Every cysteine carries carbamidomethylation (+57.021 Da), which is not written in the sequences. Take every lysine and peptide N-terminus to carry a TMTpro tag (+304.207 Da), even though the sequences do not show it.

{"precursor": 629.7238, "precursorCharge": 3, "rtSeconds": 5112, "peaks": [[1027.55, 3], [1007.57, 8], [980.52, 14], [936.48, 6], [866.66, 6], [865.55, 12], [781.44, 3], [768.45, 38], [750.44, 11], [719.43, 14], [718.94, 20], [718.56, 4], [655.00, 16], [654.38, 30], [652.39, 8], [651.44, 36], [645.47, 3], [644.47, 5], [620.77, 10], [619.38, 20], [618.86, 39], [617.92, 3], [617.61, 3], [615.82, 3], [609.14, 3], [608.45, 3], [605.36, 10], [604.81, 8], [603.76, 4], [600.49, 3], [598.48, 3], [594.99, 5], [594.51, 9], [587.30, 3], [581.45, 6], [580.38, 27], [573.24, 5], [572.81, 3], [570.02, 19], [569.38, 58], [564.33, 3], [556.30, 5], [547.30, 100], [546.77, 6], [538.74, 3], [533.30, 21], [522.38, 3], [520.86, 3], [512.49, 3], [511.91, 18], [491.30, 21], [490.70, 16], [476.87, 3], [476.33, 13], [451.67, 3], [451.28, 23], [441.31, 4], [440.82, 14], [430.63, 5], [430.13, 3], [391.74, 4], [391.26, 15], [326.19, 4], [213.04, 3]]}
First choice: LLIHVAADVAEK - high, 99%
Molecular formula: C74[13C]14H149N17[15N]4O23
Monoisotopic mass: 1886.1486 Da
Error: +0.5 ppm
Intensity explained: 49%
Backbone bonds with an ion: 10 of 11
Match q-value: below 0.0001
Protein: Urease subunit gamma (ureA, A0A291Q1H9)
Residues: 11-22
Measured neutral mass: 1886.150 Da
What each peak is: 326.19 y(3)++, 391.26 b(4)++, 440.82 b(5)++, 451.28 y(1), 476.33 b(6)++, 490.70 y(11)+++, 511.91 b(7)++, 569.38 b(8)++, 580.38 y(2), 581.45 y(2) isotope, 618.86 b(9)++, 644.47 b(3), 651.44 y(3), 652.39 y(3) isotope, 654.38 b(10)++, 718.94 b(11)++, 750.44 y(4), 781.44 b(4), 865.55 y(5), 866.66 y(5) isotope, 936.48 y(6), 1007.57 y(7)

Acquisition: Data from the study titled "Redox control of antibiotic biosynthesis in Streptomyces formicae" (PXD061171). Source organism: Streptomyces formicae. Sample details: material: whole-cell biomass; medium: SFM agar; time: 5 days growth. Digest: trypsin. The peptide ions were fragmented by CID; the mass spectrometer was Orbitrap Eclipse. Fragments were measured at unit resolution, so match them within 0.5 m/z.